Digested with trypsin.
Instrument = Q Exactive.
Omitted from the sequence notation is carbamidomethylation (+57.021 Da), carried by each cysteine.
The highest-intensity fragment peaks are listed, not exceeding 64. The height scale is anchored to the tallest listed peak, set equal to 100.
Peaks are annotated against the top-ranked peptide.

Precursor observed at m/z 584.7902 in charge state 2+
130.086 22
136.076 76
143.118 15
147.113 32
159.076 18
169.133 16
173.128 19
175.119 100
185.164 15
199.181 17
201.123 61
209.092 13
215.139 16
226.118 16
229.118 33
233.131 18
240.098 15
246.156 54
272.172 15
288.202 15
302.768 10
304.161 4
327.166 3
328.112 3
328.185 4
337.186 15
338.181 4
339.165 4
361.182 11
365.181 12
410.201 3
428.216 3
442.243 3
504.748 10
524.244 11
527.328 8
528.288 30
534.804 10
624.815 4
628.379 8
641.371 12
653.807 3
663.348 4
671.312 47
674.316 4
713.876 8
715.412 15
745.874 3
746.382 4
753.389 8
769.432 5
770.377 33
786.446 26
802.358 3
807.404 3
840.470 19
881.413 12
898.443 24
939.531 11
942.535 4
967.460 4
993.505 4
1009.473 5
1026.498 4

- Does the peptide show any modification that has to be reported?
  None.

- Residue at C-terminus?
  Arginine, written R.

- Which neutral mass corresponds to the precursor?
  Neutral mass: 1167.566 Da; formula: (m/z − 1.00728) × 2.

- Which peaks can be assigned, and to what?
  {"175.119": "y1 +R", "246.156": "y2 +A", "361.182": "y3 +D", "524.244": "y4 +Y", "671.312": "y5 +F", "770.377": "y6 +V", "898.443": "y7 +Q", "1026.498": "y8 +Q", "881.413": "y7-NH3", "1009.473": "y8-NH3", "504.748": "y8-H2O++", "136.076": "Imm-Y"}

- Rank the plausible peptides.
  AAQQVFYDAR
How sure: 0.99

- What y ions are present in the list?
  y1, y2, y3, y4, y5, y6, y7 and y8.

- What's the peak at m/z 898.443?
  m/z 898.443 represents y7, namely the last 7 residues (QVFYDAR), charge 1+.

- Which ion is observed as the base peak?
  m/z 175.119, ion y1, the last residue (R), charge 1+.

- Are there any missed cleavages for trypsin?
  Missed cleavages: none.